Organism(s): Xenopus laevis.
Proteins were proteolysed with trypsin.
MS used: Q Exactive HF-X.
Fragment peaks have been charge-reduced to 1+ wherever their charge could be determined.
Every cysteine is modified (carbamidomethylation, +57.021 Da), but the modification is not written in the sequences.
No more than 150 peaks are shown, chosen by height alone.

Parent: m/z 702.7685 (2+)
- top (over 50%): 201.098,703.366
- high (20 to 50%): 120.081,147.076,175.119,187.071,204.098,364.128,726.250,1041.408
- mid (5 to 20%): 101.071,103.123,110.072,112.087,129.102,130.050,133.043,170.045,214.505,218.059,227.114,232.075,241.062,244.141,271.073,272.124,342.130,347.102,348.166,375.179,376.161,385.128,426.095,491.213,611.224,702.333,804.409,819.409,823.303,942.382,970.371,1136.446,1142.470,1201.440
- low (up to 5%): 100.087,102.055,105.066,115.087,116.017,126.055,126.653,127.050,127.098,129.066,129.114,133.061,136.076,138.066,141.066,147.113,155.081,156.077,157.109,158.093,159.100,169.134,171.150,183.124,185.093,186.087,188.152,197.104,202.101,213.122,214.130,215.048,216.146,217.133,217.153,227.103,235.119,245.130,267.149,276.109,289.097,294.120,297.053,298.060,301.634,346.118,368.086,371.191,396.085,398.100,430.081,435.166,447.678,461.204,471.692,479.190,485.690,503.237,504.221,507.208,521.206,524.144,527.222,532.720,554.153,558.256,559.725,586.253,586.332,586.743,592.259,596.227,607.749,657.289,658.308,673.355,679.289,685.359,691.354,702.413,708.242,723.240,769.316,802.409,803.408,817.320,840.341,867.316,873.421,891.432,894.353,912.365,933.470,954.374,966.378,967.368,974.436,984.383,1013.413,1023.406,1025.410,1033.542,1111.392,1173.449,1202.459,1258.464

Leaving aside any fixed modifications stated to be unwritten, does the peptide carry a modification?
No modification to report.

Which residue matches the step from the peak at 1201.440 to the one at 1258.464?
A residue mass of 57.021, that of glycine (G), matches the observed gap of 57.024.

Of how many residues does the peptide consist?
Length: 12 residues.

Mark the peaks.
y1 +Q 147.08, y2 +G 204.10, y3 +C 364.13, y4 +A 435.17, y6 +PF 679.29, b3 +SCH 385.13, b5 +PE 611.22, b6 +D 726.25, b7 +P 823.30, b8 +F 970.37, b8++ 485.69, b9 +A 1041.41, b9++ 521.21, b10 +C 1201.44, b11 +G 1258.46, y1-H2O 129.07, y1-NH3 130.05, y2-H2O 186.09, y2-NH3 187.07, y3-H2O 346.12, y3-NH3 347.10, b6-H2O 708.24, b9-H2O 1023.41, a8 942.38, a9 1013.41, a10 1173.45, internal ACG 289.10, internal PED 342.13, internal HPED 479.19, internal PEDPF 586.25, internal PEDPFA 657.29, immonium Q 101.07, immonium E 102.06, immonium H 110.07, immonium F 120.08, immonium C(cam) 133.04

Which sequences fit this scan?
SCHPEDPFACGQ
Reliability: secure, 99%

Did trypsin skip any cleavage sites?
None were missed.

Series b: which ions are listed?
b3, b5, b6, b7, b8, b9, b10 and b11.

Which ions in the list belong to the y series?
y1, y2, y3, y4 and y6.

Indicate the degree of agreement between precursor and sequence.
By calculation the m/z is 702.7690, which means an error of -0.7 ppm.